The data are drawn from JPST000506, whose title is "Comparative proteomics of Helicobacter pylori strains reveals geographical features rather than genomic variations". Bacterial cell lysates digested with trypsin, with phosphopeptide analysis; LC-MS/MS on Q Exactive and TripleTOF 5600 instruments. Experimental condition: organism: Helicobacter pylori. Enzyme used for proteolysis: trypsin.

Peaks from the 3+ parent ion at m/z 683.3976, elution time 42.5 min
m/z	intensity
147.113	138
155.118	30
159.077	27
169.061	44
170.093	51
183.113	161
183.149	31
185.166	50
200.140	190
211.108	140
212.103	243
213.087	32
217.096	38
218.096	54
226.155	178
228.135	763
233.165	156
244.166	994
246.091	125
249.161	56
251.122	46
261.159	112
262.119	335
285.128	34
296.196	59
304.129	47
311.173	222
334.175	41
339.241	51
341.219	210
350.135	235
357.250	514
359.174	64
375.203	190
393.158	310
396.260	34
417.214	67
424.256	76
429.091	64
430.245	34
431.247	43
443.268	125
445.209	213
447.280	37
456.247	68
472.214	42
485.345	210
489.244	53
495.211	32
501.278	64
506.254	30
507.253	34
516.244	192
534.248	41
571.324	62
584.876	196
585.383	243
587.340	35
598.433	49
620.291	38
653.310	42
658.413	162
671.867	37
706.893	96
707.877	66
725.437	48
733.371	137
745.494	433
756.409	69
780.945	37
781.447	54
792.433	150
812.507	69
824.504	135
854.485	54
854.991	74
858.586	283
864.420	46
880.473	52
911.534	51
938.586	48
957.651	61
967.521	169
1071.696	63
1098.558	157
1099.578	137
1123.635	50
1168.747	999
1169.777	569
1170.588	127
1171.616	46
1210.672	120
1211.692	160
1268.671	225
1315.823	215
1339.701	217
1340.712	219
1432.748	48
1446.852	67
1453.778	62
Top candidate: INLFNMFPNVIFLKPLK 0.80; INLFNMFPNVIFIKPLK 0.20
Fragment assignments for the first candidate: y10 1168.747, b2 228.135, y3 357.250, y6 745.494, internal FNM 393.158, y7 858.586, y10++ isotope 585.383, internal PNV 311.173, y11 1315.823, y4 485.345, b3 341.219, y10++ 584.876, internal NLF 375.203, a2 200.140, y11++ 658.413, b2-NH3 211.108, y1 147.113, b6 733.371, internal PNVI 424.256, y14++ isotope 854.991, y12 1446.852, internal FPN 359.174, y9 1071.696, internal PNVIF 571.324, y8 957.651, y14++ 854.485, y13++ isotope 781.447, internal NLFN 489.244, y3-H2O 339.241, y5 598.433, b12-H2O 1432.748, y13++ 780.945
Likely interfering peptide: EGYLAVAMSGEIVLRPDPK, charge 3, m/z 682.36; its peaks: y2 244.166, b3 350.135, y4 456.247, y6 725.437, y7 824.504